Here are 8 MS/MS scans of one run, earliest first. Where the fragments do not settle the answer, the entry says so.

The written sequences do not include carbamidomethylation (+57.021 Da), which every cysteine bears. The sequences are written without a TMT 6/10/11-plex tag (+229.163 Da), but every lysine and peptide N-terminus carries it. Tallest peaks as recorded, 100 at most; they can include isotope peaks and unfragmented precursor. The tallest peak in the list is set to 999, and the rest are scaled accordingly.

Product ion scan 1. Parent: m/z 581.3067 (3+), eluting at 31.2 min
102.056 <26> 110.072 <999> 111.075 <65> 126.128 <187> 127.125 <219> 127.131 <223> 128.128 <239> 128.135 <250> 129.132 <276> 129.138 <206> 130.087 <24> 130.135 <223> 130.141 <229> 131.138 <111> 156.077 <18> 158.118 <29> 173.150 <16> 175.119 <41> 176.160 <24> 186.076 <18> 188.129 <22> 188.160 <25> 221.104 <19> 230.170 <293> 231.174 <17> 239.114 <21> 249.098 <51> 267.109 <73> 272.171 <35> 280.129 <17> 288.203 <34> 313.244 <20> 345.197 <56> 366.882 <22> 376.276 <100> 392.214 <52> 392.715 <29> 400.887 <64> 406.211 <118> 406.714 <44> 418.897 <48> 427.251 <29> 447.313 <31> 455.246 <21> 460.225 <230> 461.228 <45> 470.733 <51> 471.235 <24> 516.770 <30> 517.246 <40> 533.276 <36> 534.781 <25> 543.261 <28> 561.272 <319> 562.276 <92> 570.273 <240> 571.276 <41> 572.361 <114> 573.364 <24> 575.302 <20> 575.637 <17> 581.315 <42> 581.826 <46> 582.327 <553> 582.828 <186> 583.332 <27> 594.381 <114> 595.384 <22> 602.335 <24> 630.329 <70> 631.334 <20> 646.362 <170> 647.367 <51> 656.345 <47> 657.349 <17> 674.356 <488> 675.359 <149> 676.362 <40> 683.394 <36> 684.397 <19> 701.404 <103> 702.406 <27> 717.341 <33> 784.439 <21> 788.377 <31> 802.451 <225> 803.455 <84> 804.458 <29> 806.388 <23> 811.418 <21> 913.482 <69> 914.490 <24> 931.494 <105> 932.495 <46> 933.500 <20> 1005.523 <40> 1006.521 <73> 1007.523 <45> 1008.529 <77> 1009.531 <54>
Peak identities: 376.276 y1, 572.361 y3, 701.404 y4, 802.451 y5, 931.494 y6, 534.781 y7^2+, 345.197 b1, 460.225 b2, 561.272 b3, 674.356 b4, 811.418 b5, 406.211 b5^2+, 470.733 b6^2+, 683.394 y4-18, 784.439 y5-18, 913.482 y6-18, 543.261 b3-18, 656.345 b4-18, 533.276 a3, 646.362 a4, 575.302 precursor-18^3+, 239.114 int. HE-28, 249.098 int. HE-18, 267.109 int. HE, 102.056 imm(E), 110.072 imm(H), 230.170 cleaved tag, 126.128 reporter ion, 127.125 reporter ion, 127.131 reporter ion, 128.128 reporter ion, 128.135 reporter ion, 129.132 reporter ion, 129.138 reporter ion, 130.135 reporter ion, 130.141 reporter ion, 131.138 reporter ion, 111.075 imm(H) isotope, 231.174 cleaved tag isotope, 406.714 b5^2+ isotope, 461.228 b2 isotope, 471.235 b6^2+ isotope, 562.276 b3 isotope, 573.364 y3 isotope, 575.637 precursor-18^3+ isotope, 647.367 a4 isotope, 657.349 b4-18 isotope, 675.359 b4 isotope, 676.362 b4 2nd isotope, 684.397 y4-18 isotope, 702.406 y4 isotope, 803.455 y5 isotope, 804.458 y5 2nd isotope, 914.490 y6-18 isotope, 932.495 y6 isotope, 933.500 y6 2nd isotope
Best hit: DDTLHETED[Dehydrated]VK [85%]
Formula: C69[13C]8H122N16[15N]2O27
Error: +2.7 ppm
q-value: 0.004
Protein match: Cytochrome b-c1 complex subunit 7 (Uqcrb, Q9D855)
Observed mass: 1740.898 Da

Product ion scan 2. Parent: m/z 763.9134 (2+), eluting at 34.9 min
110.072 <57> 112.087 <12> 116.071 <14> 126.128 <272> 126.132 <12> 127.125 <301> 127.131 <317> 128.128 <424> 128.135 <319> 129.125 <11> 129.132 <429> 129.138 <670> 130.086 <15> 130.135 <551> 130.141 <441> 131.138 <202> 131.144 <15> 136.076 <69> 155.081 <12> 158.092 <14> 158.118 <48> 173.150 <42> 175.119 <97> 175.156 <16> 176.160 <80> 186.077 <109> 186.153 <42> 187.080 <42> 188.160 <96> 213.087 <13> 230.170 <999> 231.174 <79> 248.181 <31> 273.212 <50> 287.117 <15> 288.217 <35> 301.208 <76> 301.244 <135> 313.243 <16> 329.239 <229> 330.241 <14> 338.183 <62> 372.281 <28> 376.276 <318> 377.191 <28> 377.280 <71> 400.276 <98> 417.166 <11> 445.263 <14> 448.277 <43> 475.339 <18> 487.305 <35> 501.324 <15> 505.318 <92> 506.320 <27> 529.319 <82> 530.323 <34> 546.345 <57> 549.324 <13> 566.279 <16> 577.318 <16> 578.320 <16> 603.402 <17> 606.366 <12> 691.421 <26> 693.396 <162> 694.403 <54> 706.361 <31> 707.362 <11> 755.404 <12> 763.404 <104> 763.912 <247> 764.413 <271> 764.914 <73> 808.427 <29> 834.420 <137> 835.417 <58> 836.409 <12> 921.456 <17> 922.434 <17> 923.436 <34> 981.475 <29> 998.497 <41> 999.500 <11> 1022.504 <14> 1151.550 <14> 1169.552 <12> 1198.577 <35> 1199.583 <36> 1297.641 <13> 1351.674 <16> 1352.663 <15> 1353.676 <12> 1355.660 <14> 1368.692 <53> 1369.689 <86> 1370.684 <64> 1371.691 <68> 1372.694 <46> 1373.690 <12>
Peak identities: 376.276 y1, 505.318 y2, 606.366 y3, 693.396 y4, 808.427 y5, 998.497 y6, 1198.577 y8, 329.239 b1, 400.276 b2, 529.319 b3, 834.420 b5, 921.456 b6, 1022.504 b7, 1151.550 b8, 487.305 y2-18, 981.475 y6-17, 301.244 a1, 372.281 a2, 501.324 a3, 755.404 precursor-17^2+, 763.912 precursor^2+, 230.170 cleaved tag, 126.128 reporter ion, 126.132 reporter ion, 127.125 reporter ion, 127.131 reporter ion, 128.128 reporter ion, 128.135 reporter ion, 129.125 reporter ion, 129.132 reporter ion, 129.138 reporter ion, 130.135 reporter ion, 130.141 reporter ion, 131.138 reporter ion, 131.144 reporter ion, 231.174 cleaved tag isotope, 330.241 b1 isotope, 377.280 y1 isotope, 506.320 y2 isotope, 530.323 b3 isotope, 694.403 y4 isotope, 764.413 precursor^2+ isotope, 764.914 precursor^2+ 2nd isotope, 835.417 b5 isotope, 999.500 y6 isotope, 1199.583 y8 isotope
Best hit: VAEW[Trp->Kynurenin]DSTEK [90%]
Formula: C61[13C]8H109N13[15N]2O23
Error: +6.1 ppm
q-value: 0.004
Protein match: Rho guanine nucleotide exchange factor 10-like protein (Arhgef10l, A2AWP8)
Observed mass: 1525.812 Da

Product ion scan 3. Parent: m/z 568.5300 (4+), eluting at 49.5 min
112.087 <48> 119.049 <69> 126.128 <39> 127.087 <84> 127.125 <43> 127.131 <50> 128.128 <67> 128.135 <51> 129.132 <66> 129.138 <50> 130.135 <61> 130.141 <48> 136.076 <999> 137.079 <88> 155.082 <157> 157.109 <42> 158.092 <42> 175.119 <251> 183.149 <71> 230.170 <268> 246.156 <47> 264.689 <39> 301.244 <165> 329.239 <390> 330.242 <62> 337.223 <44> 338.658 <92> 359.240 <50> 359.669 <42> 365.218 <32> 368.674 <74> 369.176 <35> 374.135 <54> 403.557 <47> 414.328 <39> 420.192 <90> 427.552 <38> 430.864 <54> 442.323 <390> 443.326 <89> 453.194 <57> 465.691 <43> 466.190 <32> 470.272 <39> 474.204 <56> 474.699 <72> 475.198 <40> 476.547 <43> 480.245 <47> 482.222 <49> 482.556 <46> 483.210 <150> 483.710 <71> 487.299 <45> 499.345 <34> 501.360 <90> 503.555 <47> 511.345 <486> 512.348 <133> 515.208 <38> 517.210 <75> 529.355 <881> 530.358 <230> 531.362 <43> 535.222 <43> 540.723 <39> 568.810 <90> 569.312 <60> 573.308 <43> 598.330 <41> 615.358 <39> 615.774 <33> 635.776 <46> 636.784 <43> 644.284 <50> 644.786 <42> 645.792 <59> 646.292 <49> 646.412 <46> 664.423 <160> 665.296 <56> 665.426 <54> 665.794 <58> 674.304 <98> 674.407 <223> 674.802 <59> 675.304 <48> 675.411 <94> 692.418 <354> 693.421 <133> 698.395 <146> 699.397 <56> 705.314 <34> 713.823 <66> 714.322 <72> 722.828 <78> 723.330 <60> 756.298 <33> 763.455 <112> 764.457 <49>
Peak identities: 175.119 y1, 246.156 y2, 359.240 y3, 487.299 y4, 615.358 y5, 515.208 y8^2+, 329.239 b1, 442.323 b2, 529.355 b3, 692.418 b4, 763.455 b5, 157.109 y1-18, 158.092 y1-17, 470.272 y4-17, 598.330 y5-17, 698.395 y6-64, 483.210 y8-64^2+, 511.345 b3-18, 674.407 b4-18, 301.244 a1, 414.328 a2, 501.360 a3, 664.423 a4, 127.087 int. PG-28, 155.082 int. PG, 365.218 int. PGPL, 480.245 int. PGPLD, 112.087 imm(R-17), 136.076 imm(Y), 230.170 cleaved tag, 126.128 reporter ion, 127.125 reporter ion, 127.131 reporter ion, 128.128 reporter ion, 128.135 reporter ion, 129.132 reporter ion, 129.138 reporter ion, 130.135 reporter ion, 130.141 reporter ion, 137.079 imm(Y) isotope, 330.242 b1 isotope, 443.326 b2 isotope, 483.710 y8-64^2+ isotope, 512.348 b3-18 isotope, 530.358 b3 isotope, 531.362 b3 2nd isotope, 665.426 a4 isotope, 675.411 b4-18 isotope, 693.421 b4 isotope, 699.397 y6-64 isotope, 764.457 b5 isotope
Best hit: VLSYAPGPLDNDM[Oxidation]QQLAR and a calcium ion in place of two protons (+37.947 Da), position not fixed by the fragments [85%]
Protein match: Sepiapterin reductase (Spr, Q64105)
Observed mass: 2270.091 Da

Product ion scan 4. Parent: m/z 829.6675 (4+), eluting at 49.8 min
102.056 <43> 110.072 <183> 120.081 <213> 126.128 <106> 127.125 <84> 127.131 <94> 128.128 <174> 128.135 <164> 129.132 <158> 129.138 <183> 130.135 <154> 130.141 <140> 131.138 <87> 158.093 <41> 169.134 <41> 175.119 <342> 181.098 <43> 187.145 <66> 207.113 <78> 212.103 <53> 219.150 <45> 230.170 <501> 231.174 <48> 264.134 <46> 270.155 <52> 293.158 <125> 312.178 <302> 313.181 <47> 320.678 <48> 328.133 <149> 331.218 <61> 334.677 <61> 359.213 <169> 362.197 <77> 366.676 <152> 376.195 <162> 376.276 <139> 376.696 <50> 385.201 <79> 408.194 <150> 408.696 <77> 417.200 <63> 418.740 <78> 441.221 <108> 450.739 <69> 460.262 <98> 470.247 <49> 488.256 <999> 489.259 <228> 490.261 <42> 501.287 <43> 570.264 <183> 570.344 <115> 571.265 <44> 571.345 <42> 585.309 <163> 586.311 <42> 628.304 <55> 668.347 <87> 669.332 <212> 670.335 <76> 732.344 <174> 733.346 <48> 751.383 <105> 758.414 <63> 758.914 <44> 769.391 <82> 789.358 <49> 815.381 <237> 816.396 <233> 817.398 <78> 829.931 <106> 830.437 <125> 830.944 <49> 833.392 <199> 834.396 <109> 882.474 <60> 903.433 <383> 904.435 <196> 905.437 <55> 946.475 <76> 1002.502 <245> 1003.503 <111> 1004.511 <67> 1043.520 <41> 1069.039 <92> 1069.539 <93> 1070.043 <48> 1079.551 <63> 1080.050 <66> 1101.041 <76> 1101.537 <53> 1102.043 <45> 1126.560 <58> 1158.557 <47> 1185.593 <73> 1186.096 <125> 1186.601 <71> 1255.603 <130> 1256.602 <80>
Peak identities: 175.119 y1, 312.178 y2, 441.221 y3, 570.264 y4, 669.332 y5, 816.396 y6, 903.433 y7, 1002.502 y8, 1079.551 y16^2+, 1185.593 y18^2+, 359.213 b1, 488.256 b2, 585.309 b3, 732.344 b4, 833.392 b5, 946.475 b6, 1043.520 b7, 1158.557 b8, 758.414 b9^2+, 1101.041 b15^2+, 158.093 y1-17, 470.247 b2-18, 668.347 b4-64, 769.391 b5-64, 815.381 b5-18, 882.474 b6-64, 331.218 a1, 460.262 a2, 212.103 int. PN, 570.344 int. PDK, 102.056 imm(E), 110.072 imm(H), 120.081 imm(F), 230.170 cleaved tag, 126.128 reporter ion, 127.125 reporter ion, 127.131 reporter ion, 128.128 reporter ion, 128.135 reporter ion, 129.132 reporter ion, 129.138 reporter ion, 130.135 reporter ion, 130.141 reporter ion, 131.138 reporter ion, 231.174 cleaved tag isotope, 313.181 y2 isotope, 489.259 b2 isotope, 490.261 b2 2nd isotope, 571.265 y4 isotope, 571.345 int. PDK isotope, 586.311 b3 isotope, 670.335 y5 isotope, 733.346 b4 isotope, 758.914 b9^2+ isotope, 817.398 y6 isotope, 834.396 b5 isotope, 904.435 y7 isotope, 905.437 y7 2nd isotope, 1003.503 y8 isotope, 1004.511 y8 2nd isotope, 1080.050 y16^2+ isotope, 1101.537 b15^2+ isotope, 1102.043 b15^2+ 2nd isotope, 1186.096 y18^2+ isotope, 1186.601 y18^2+ 2nd isotope
Best hit: EEPM[Oxidation]TIPDKPNSEEEIVSFVEEHR [99%]
Formula: C138[13C]8H229N33[15N]2O50S
Error: +0.8 ppm
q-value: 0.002
Protein match: Calsequestrin-1 (Casq1, O09165)
Observed mass: 3314.641 Da
Peptide ends: one end was not made by the enzyme

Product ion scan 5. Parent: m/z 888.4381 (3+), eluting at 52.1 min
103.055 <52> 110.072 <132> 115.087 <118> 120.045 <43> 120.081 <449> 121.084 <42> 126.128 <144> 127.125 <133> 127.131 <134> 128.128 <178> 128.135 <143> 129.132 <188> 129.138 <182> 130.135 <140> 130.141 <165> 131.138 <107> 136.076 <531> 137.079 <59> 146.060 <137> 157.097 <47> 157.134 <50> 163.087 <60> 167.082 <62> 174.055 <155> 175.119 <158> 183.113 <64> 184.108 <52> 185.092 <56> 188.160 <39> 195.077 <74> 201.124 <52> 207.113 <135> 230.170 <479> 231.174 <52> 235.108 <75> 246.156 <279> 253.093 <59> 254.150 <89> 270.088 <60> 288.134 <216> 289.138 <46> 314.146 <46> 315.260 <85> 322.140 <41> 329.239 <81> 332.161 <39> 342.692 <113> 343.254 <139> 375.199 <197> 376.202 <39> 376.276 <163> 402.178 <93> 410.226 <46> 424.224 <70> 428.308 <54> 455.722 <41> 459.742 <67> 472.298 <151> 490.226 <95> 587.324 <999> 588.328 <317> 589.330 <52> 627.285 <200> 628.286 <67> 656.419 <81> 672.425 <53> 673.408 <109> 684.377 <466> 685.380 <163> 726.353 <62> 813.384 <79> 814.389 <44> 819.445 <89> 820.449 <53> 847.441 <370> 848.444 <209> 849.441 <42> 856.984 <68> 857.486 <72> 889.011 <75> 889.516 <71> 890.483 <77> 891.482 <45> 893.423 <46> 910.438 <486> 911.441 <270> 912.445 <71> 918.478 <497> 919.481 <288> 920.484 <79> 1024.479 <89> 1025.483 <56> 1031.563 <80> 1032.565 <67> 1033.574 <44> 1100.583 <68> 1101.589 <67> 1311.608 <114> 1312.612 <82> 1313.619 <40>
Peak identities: 175.119 y1, 246.156 y2, 375.199 y3, 490.226 y4, 627.285 y5, 314.146 y5^2+, 726.353 y6, 813.384 y7, 910.438 y8, 455.722 y8^2+, 1024.479 y9, 1311.608 y11, 343.254 b1, 472.298 b2, 587.324 b3, 684.377 b4, 847.441 b5, 918.478 b6, 1031.563 b7, 1100.583 b8-18, 315.260 a1, 819.445 a5, 890.483 a6, 157.097 int. SP-28, 167.082 int. SP-18, 183.113 int. IS-18, 185.092 int. SP, 201.124 int. IS, 207.113 int. YA-28, 235.108 int. YA, 253.093 int. HD, 288.134 int. PW[Trp->Kynurenin], 322.140 int. SFS, 332.161 int. PYA, 402.178 int. PW[Trp->Kynurenin]N, 110.072 imm(H), 120.081 imm(F), 136.076 imm(Y), 230.170 cleaved tag, 126.128 reporter ion, 127.125 reporter ion, 127.131 reporter ion, 128.128 reporter ion, 128.135 reporter ion, 129.132 reporter ion, 129.138 reporter ion, 130.135 reporter ion, 130.141 reporter ion, 131.138 reporter ion, 121.084 imm(F) isotope, 137.079 imm(Y) isotope, 231.174 cleaved tag isotope, 289.138 int. PW[Trp->Kynurenin] isotope, 376.202 y3 isotope, 588.328 b3 isotope, 589.330 b3 2nd isotope, 628.286 y5 isotope, 685.380 b4 isotope, 814.389 y7 isotope, 820.449 a5 isotope, 848.444 b5 isotope, 849.441 b5 2nd isotope, 891.482 a6 isotope, 911.441 y8 isotope, 912.445 y8 2nd isotope, 919.481 b6 isotope, 920.484 b6 2nd isotope, 1025.483 y9 isotope, 1032.565 b7 isotope, 1033.574 b7 2nd isotope, 1101.589 b8-18 isotope, 1312.612 y11 isotope, 1313.619 y11 2nd isotope
Best hit: IEDPYAISFSPW[Trp->Kynurenin]NPSVHDEAR [90%]
Formula: C117[13C]4H176N29[15N]O38
Error: +2.2 ppm
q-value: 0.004
Protein match: AKT-interacting protein (Aktip, Q64362)
Observed mass: 2662.292 Da

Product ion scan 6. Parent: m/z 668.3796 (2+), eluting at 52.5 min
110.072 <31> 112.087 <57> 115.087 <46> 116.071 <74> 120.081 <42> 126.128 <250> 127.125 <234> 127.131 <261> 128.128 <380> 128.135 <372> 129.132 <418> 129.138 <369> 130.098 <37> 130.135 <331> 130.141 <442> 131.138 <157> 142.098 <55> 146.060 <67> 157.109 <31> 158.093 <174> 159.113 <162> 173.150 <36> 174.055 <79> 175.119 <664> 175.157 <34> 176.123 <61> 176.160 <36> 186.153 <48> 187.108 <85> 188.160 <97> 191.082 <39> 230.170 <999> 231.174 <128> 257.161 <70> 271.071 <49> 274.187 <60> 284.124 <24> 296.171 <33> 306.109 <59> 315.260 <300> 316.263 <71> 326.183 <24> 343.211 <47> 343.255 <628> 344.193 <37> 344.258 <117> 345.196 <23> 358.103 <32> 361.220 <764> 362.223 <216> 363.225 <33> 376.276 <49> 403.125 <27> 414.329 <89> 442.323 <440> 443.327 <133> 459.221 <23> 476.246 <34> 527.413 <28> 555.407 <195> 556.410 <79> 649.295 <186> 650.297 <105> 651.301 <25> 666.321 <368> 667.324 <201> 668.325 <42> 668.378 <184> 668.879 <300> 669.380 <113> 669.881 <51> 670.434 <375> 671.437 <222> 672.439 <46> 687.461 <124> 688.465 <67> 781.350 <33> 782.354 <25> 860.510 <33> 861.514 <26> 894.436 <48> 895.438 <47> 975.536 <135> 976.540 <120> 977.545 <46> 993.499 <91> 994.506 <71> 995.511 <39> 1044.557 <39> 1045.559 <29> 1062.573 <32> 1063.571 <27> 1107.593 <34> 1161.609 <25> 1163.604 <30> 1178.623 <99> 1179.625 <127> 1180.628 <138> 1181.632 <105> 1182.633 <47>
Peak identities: 175.119 y1, 274.187 y2, 361.220 y3, 476.246 y4, 666.321 y5, 781.350 y6, 894.436 y7, 993.499 y8, 343.255 b1, 442.323 b2, 555.407 b3, 670.434 b4, 860.510 b5, 975.536 b6, 1062.573 b7, 157.109 y1-18, 158.093 y1-17, 257.161 y2-17, 343.211 y3-18, 344.193 y3-17, 459.221 y4-17, 649.295 y5-17, 1044.557 b7-18, 315.260 a1, 414.329 a2, 527.413 a3, 668.378 precursor^2+, 159.113 int. SV-28, 187.108 int. SV, 306.109 int. DW[Trp->Kynurenin], 112.087 imm(R-17), 230.170 cleaved tag, 126.128 reporter ion, 127.125 reporter ion, 127.131 reporter ion, 128.128 reporter ion, 128.135 reporter ion, 129.132 reporter ion, 129.138 reporter ion, 130.135 reporter ion, 130.141 reporter ion, 131.138 reporter ion, 176.123 y1 isotope, 231.174 cleaved tag isotope, 316.263 a1 isotope, 344.258 b1 isotope, 362.223 y3 isotope, 363.225 y3 2nd isotope, 443.327 b2 isotope, 556.410 b3 isotope, 650.297 y5-17 isotope, 651.301 y5-17 2nd isotope, 667.324 y5 isotope, 668.325 y5 2nd isotope, 668.879 precursor^2+ isotope, 669.380 precursor^2+ 2nd isotope, 669.881 precursor^2+ 3rd isotope, 671.437 b4 isotope, 672.439 b4 2nd isotope, 782.354 y6 isotope, 861.514 b5 isotope, 895.438 y7 isotope, 976.540 b6 isotope, 977.545 b6 2nd isotope, 994.506 y8 isotope, 995.511 y8 2nd isotope, 1045.559 b7-18 isotope, 1063.571 b7 isotope
Best hit: LVLDW[Trp->Kynurenin]DSVR [90%]
Formula: C57[13C]4H99N14[15N]O18
Error: +3.7 ppm
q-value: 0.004
Protein match: Rho GTPase-activating protein 17 (Arhgap17, Q3UIA2)
Observed mass: 1334.745 Da

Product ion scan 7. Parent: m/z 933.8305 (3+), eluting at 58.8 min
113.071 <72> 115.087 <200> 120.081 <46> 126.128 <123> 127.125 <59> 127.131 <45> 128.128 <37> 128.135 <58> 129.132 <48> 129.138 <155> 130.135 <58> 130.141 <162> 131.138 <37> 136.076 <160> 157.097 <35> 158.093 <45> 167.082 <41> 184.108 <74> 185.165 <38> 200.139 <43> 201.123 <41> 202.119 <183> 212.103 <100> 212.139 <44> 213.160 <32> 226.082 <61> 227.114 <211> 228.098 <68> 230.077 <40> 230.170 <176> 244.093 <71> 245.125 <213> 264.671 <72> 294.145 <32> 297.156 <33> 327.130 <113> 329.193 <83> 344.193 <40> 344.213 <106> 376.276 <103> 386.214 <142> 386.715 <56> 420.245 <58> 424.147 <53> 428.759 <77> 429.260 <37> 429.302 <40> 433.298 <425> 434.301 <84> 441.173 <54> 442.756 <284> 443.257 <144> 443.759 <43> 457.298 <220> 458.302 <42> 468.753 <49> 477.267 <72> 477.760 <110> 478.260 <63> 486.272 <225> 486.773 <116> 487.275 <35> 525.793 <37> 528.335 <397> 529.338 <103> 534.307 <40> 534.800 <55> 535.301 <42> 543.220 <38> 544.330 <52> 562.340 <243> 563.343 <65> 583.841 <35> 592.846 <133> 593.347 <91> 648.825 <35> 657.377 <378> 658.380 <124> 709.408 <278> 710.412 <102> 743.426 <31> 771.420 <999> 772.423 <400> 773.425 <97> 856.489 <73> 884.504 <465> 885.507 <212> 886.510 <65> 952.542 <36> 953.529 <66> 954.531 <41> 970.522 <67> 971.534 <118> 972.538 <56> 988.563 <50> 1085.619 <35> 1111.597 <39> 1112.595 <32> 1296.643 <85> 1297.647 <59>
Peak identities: 376.276 y1, 433.298 y2, 562.340 y3, 709.408 y4, 970.522 y6, 1296.643 y9, 648.825 y9^2+, 344.213 b1, 457.298 b2, 528.335 b3, 657.377 b4, 771.420 b5, 884.504 b6, 971.534 b7, 544.330 y3-18, 953.529 b7-18, 429.302 a2, 743.426 a5, 184.108 int. PN-28, 185.165 int. VL-28, 201.123 int. IS, 212.103 int. PN, 213.160 int. VL, 226.082 int. EN-18, 230.077 int. ND, 244.093 int. EN, 327.130 int. PND, 441.173 int. PNDN, 120.081 imm(F), 136.076 imm(Y), 230.170 cleaved tag, 126.128 reporter ion, 127.125 reporter ion, 127.131 reporter ion, 128.128 reporter ion, 128.135 reporter ion, 129.132 reporter ion, 129.138 reporter ion, 130.135 reporter ion, 130.141 reporter ion, 131.138 reporter ion, 434.301 y2 isotope, 458.302 b2 isotope, 529.338 b3 isotope, 563.343 y3 isotope, 658.380 b4 isotope, 710.412 y4 isotope, 772.423 b5 isotope, 773.425 b5 2nd isotope, 885.507 b6 isotope, 886.510 b6 2nd isotope, 954.531 b7-18 isotope, 972.538 b7 isotope, 1297.647 y9 isotope
Best hit: NLAENISRVLYPNDNFFEGK picked at isotope +1 [85%]
Formula: C121[13C]8H198N30[15N]2O37
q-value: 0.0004
Observed mass: 2798.470 Da (M+1 peak)

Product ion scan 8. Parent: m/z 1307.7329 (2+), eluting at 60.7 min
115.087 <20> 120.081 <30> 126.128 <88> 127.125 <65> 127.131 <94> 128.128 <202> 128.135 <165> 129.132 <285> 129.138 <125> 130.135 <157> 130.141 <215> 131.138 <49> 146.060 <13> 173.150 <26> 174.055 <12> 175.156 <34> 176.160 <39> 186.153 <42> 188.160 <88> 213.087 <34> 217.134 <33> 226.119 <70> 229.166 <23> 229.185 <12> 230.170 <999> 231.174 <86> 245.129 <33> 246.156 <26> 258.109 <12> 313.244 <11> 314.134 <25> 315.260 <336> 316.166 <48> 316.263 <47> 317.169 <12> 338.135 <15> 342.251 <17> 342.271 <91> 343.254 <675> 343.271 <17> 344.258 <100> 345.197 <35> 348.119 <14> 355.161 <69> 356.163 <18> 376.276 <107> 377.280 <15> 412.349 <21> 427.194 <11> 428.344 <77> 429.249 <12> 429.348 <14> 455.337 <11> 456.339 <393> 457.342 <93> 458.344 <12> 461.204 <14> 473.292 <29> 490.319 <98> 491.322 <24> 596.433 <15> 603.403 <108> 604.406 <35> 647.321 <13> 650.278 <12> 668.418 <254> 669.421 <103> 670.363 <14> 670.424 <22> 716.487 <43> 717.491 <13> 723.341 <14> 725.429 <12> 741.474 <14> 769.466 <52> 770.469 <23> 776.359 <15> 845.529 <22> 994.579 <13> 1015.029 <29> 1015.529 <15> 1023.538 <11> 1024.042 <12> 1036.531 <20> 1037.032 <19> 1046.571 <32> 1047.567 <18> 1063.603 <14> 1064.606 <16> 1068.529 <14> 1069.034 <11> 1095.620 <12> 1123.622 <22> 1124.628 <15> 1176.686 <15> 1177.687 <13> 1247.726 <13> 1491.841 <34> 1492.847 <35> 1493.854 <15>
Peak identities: 376.276 y1, 490.319 y2, 603.403 y3, 716.487 y4, 845.529 y5, 1491.841 y10, 343.254 b1, 456.339 b2, 668.418 b4, 769.466 b5, 994.579 b7, 1123.622 b8, 473.292 y2-17, 315.260 a1, 428.344 a2, 741.474 a5, 1095.620 a8, 213.087 int. PD, 226.119 int. PQ, 258.109 int. QE, 314.134 int. PDT, 316.166 int. LW[Oxidation], 355.161 int. PQE, 461.204 int. EP[Oxidation]FA, 647.321 int. P[Oxidation]FALW[Oxidation], 776.359 int. P[Oxidation]FALW[Oxidation]E, 120.081 imm(F), 230.170 cleaved tag, 126.128 reporter ion, 127.125 reporter ion, 127.131 reporter ion, 128.128 reporter ion, 128.135 reporter ion, 129.132 reporter ion, 129.138 reporter ion, 130.135 reporter ion, 130.141 reporter ion, 131.138 reporter ion, 231.174 cleaved tag isotope, 316.263 a1 isotope, 317.169 int. LW[Oxidation] isotope, 344.258 b1 isotope, 356.163 int. PQE isotope, 377.280 y1 isotope, 429.348 a2 isotope, 457.342 b2 isotope, 458.344 b2 2nd isotope, 491.322 y2 isotope, 604.406 y3 isotope, 669.421 b4 isotope, 670.424 b4 2nd isotope, 717.491 y4 isotope, 770.469 b5 isotope, 1124.628 b8 isotope, 1492.847 y10 isotope, 1493.854 y10 2nd isotope
Best hit: ILPDTPQEP[Oxidation]FALW[Oxidation]EILNK [75%]
Observed mass: 2613.451 Da

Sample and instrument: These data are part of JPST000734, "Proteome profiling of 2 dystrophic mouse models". Biological source: Mus musculus. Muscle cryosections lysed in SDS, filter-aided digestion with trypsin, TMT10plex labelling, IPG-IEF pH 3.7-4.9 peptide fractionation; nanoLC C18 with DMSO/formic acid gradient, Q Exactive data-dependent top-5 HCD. Sample conditions: strain: C57BL/6 background; material: tibialis anterior muscle; health: mixed: healthy and Duchenne muscular dystrophy models; multiplexed genotypes: wild type, mdx, mdx52 (3 mice each); fraction: IEF fraction 28. Digested with trypsin. Instrument: Q Exactive; fragmentation: HCD.